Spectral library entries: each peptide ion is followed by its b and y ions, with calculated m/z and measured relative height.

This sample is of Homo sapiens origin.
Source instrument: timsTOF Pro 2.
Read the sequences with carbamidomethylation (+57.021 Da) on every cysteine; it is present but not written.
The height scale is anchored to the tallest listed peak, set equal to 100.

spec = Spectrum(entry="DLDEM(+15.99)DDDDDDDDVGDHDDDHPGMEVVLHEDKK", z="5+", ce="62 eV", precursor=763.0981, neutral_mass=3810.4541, x=np.array([229.118, 275.208, 328.672, 344.145, 385.214, 390.235, 434.748, 473.188, 484.282, 519.277, 548.803, 614.324, 620.223, 642.834, 656.336, 691.361, 735.250, 759.890, 769.420, 817.404, 850.277, 868.489, 874.917, 932.431, 965.304, 967.557, 1000.960, 1058.474, 1080.331, 1086.984, 1089.838, 1096.600, 1136.519, 1194.032, 1227.640, 1284.662, 1309.059, 1381.714, 1481.599, 1518.773, 1633.800, 1696.529]), I=np.array([59, 60, 26, 65, 30, 31, 21, 30, 18, 59, 26, 20, 20, 21, 100, 38, 28, 32, 33, 24, 7, 28, 29, 16, 3, 43, 45, 19, 14, 56, 27, 16, 17, 20, 16, 39, 22, 24, 4, 16, 8, 24]), assignment=["b2", "y2", "y5++", "b3", "y6++", "y3", "y7++", "b4", "y8++", "y4", "y9++", "y10++", "b5", "y11++", "y5", "y12++", "b6", "y13++", "y6", "y14++", "b7", "y7", "y15++", "y16++", "b8", "y8", "y17++", "y18++", "b9", "y19++", "b19++", "y9", "y20++", "y21++", "y10", "y11", "y23++", "y12", "y26++", "y13", "y14", "b15"])

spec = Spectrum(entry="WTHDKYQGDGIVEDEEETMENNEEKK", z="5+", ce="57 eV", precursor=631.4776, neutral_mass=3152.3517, x=np.array([275.208, 288.134, 381.193, 404.250, 425.193, 445.714, 533.293, 540.220, 566.246, 594.757, 647.336, 651.299, 668.315, 761.379, 831.378, 887.389, 890.421, 959.437, 1016.432, 1016.458, 1021.462, 1122.510, 1132.476, 1188.507, 1251.552, 1254.019, 1301.591, 1380.595]), I=np.array([58, 62, 42, 68, 21, 50, 24, 63, 78, 73, 100, 52, 25, 53, 58, 9, 33, 33, 21, 39, 57, 42, 35, 24, 33, 22, 8, 43]), assignment=["y2", "b2", "y6++", "y3", "b3", "y7++", "y4", "b4", "b9++", "b10++", "y5", "b11++", "b5", "y6", "b6", "b15++", "y7", "b7", "b17++", "b8", "y8", "y9", "b19++", "b10", "y10", "b21++", "b11", "y11"])

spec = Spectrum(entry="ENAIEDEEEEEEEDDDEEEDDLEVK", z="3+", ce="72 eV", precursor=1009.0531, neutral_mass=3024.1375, x=np.array([244.093, 246.181, 302.171, 315.130, 375.224, 424.206, 428.214, 488.308, 557.257, 603.335, 668.275, 672.284, 718.362, 725.789, 790.310, 801.326, 847.404, 854.831, 919.353, 930.369, 976.447, 983.874, 1048.395, 1059.411, 1105.490, 1188.454, 1220.516, 1299.473, 1317.496, 1335.543, 1446.539, 1450.570, 1575.582, 1579.613, 1690.609, 1708.656, 1805.635, 1837.698, 1920.662, 1966.741]), I=np.array([87, 38, 21, 100, 75, 18, 36, 71, 58, 55, 31, 27, 54, 16, 16, 53, 77, 19, 25, 38, 93, 15, 23, 27, 39, 48, 44, 5, 46, 38, 12, 42, 20, 46, 3, 7, 22, 16, 11, 6]), assignment=["b2", "y2", "y5++", "b3", "y3", "y7++", "b4", "y4", "b5", "y5", "y11++", "b6", "y6", "y12++", "y13++", "b7", "y7", "y14++", "y15++", "b8", "y8", "y16++", "y17++", "b9", "y9", "b10", "y10", "y21++", "b11", "y11", "b12", "y12", "b13", "y13", "b14", "y14", "b15", "y15", "b16", "y16"])

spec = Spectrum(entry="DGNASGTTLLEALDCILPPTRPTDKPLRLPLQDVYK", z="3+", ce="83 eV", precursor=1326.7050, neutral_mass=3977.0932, x=np.array([287.099, 358.136, 409.245, 445.168, 502.189, 524.271, 652.330, 735.446, 765.414, 817.369, 862.467, 892.009, 930.453, 970.060, 975.551, 1059.495, 1117.636, 1130.532, 1310.736, 1358.643, 1469.884, 1581.373, 1810.990]), I=np.array([58, 100, 44, 43, 25, 31, 37, 65, 46, 21, 33, 27, 48, 7, 17, 39, 34, 39, 46, 10, 6, 36, 52]), assignment=["b3", "b4", "y3", "b5", "b6", "y4", "y5", "y12++", "y6", "b9", "y7", "y15++", "b10", "y16++", "y8", "b11", "y19++", "b12", "y22++", "b14", "y12", "y27++", "y32++"])

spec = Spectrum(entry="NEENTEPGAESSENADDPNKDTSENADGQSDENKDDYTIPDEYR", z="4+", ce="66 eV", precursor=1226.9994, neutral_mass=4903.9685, x=np.array([244.093, 338.182, 373.135, 467.225, 487.178, 582.252, 588.226, 679.305, 707.828, 717.269, 764.849, 792.389, 814.321, 829.371, 871.343, 886.884, 893.436, 930.400, 942.380, 1022.940, 1056.500, 1071.422, 1080.454, 1171.527, 1172.994, 1237.515, 1245.487, 1281.005, 1281.031, 1286.554, 1331.555, 1374.529, 1389.068, 1414.649, 1453.116, 1459.569, 1510.137, 1523.599, 1528.691, 1558.664, 1559.609, 1616.177, 1673.691, 1709.209, 1859.793, 1917.784]), I=np.array([9, 16, 35, 18, 16, 8, 33, 100, 11, 32, 3, 16, 9, 5, 9, 8, 19, 9, 3, 8, 15, 5, 7, 12, 8, 8, 6, 10, 9, 7, 9, 1, 7, 1, 7, 5, 9, 9, 3, 10, 5, 8, 3, 7, 4, 2]), assignment=["b2", "y2", "b3", "y3", "b4", "y4", "b5", "y5", "y11++", "b6", "y12++", "y6", "b7", "y13++", "b8", "y14++", "y7", "y15++", "b9", "y17++", "y8", "b10", "y18++", "y9", "y20++", "y21++", "b12", "b24++", "y22++", "y10", "y23++", "b13", "y24++", "y11", "y25++", "b28++", "y26++", "b29++", "y12", "y27++", "b15", "y28++", "y29++", "y30++", "y15", "y34++"])

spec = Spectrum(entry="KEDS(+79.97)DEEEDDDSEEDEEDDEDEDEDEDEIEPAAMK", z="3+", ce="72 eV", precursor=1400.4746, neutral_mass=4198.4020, x=np.array([258.145, 278.153, 349.190, 373.172, 420.228, 517.280, 646.323, 655.197, 759.407, 784.240, 802.244, 888.450, 913.282, 932.867, 1003.477, 1042.325, 1112.416, 1132.519, 1157.352, 1168.348, 1232.869, 1234.450, 1247.546, 1272.379, 1290.383, 1298.972, 1363.493, 1376.589, 1387.406, 1407.009, 1412.418, 1474.438, 1491.616, 1579.550, 1598.974, 1603.480, 1721.008, 1735.685, 1777.551, 1842.072, 1864.728, 1926.117, 1961.635]), I=np.array([27, 33, 27, 21, 24, 100, 40, 33, 24, 23, 27, 18, 14, 15, 15, 9, 5, 21, 16, 15, 32, 22, 10, 7, 19, 22, 24, 8, 13, 22, 18, 13, 19, 23, 23, 12, 17, 17, 16, 28, 18, 7, 20]), assignment=["b2", "y2", "y3", "b3", "y4", "y5", "y6", "b5", "y7", "b6", "b13++", "y8", "b7", "y16++", "y9", "b8", "y19++", "y10", "b9", "b19++", "b20++", "y21++", "y11", "b10", "b21++", "y22++", "y23++", "y12", "b11", "y24++", "b23++", "b12", "y13", "y27++", "b26++", "b13", "b28++", "y15", "b29++", "b30++", "y16", "b32++", "b33++"])